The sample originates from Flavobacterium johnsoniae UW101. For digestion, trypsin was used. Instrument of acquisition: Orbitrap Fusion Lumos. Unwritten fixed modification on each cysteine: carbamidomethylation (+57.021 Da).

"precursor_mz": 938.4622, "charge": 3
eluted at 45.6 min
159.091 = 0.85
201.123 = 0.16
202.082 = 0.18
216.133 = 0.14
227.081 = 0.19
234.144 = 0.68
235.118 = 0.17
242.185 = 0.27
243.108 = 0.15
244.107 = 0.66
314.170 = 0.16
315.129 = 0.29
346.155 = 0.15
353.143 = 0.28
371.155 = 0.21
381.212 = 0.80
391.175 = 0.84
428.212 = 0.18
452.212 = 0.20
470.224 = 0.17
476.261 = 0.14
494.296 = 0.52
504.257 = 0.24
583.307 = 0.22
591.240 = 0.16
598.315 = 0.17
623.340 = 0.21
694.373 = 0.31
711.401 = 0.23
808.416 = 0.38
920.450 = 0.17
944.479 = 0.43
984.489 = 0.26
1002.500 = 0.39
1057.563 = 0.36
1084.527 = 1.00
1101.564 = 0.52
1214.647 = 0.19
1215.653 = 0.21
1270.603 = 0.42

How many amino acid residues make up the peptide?
Number of residues: 24.

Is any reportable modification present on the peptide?
Modifications to report: none.

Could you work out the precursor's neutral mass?
(m/z − 1.00728) × 3 = 2812.365 Da.

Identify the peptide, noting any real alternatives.
WGFLKPDGTVLSNQWFENAELFSK
Confidence: 99%

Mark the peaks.
ion	m/z
imm. W	159.09
internal-TV	201.12
internal-SN	202.08
y2-H2O	216.13
y2	234.14
internal-LK	242.19
internal-NQ	243.11
b2	244.11
internal-AEL	314.17
internal-ENA	315.13
internal-PDGT	371.16
y3	381.21
b3	391.18
internal-NAEL	428.21
internal-PDGTV	470.22
a4	476.26
y4	494.30
b4	504.26
internal-PDGTVL	583.31
y5	623.34
y6	694.37
b6-H2O	711.40
y7	808.42
b9-H2O	984.49
b9	1002.50
y9	1084.53
b10	1101.56
b11	1214.65
b11 iso1	1215.65
y10	1270.60